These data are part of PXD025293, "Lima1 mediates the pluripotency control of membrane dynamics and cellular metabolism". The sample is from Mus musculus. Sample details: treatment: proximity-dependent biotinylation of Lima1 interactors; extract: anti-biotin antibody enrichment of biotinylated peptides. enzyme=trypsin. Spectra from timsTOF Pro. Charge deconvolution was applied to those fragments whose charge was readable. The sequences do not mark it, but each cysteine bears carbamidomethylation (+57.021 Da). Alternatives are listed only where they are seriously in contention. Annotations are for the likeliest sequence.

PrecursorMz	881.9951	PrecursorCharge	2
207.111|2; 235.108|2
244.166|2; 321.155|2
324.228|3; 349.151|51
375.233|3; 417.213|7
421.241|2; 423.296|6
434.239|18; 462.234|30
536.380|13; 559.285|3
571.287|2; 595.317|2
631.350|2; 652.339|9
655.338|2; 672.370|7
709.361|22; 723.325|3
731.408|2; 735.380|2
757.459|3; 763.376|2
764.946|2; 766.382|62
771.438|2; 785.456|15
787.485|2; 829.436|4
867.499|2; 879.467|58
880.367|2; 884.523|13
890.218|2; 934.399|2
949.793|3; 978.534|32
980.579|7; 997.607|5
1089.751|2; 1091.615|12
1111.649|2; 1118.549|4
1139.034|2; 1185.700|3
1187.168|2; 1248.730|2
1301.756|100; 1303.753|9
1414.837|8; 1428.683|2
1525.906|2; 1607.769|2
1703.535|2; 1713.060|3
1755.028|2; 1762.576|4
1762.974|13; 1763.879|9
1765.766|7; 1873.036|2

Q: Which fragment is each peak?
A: 375.233 y(3) +TVR, 595.317 y(5) +GY, 652.339 y(6) +G, 709.361 y(7) +G, 766.382 y(8) +G, 879.467 y(9) +L, 978.534 y(10) +V, 1091.615 y(11) +L, 1301.756 y(13) +PL, 1414.837 y(14) +I, 764.946 y(15)^2 +N, 235.108 b(2) +SF, 349.151 b(3) +N, 462.234 b(4) +I, 559.285 b(5) +P, 672.370 b(6) +L, 785.456 b(7) +L, 884.523 b(8) +V, 997.607 b(9) +L, 1111.649 b(11) +GG, 655.338 b(6)-17, 867.499 b(8)-17, 980.579 b(9)-17, 207.111 a(2), 321.155 a(3), 434.239 a(4), 757.459 a(7), 1762.974 p, 324.228 internal IPL, 423.296 internal PLLV, 536.380 internal PLLVL

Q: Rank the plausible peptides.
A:
1) SFNIPLLVLGGGGYTVR, near certain

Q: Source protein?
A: Histone deacetylase 3 (Hdac3, O88895), residues 285 to 301.

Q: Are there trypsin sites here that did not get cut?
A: Zero missed sites.

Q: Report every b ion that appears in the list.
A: b2, b3, b4, b5, b6, b7, b8, b9 and b11.

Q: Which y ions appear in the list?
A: y3, y5, y6, y7, y8, y9, y10, y11, y13, y14 and y15.